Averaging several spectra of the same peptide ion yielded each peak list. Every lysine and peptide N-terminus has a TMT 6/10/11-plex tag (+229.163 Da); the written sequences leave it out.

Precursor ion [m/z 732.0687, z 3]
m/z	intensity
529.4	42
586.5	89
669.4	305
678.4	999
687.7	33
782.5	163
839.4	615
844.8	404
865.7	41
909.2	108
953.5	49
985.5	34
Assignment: LTAAAAVASGTVLGLYEDSR
ID confidence: fairly high, 90%
Mods: only the fixed ones
Intensity explained: 91%
Order taken from the database: L1-A4, A5-S9, G10-L13, E17-R20
Fragment assignments: b4+ at 586.5; y5+ at 669.4; b13++ at 678.4; y6+ at 782.5; y7+ at 839.4; b16++ at 844.8; b9+ at 985.5

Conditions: The origin of the sample is Zea mays. Method used for fragmentation: CID. The fragment scans are low resolution (about ±0.5 m/z).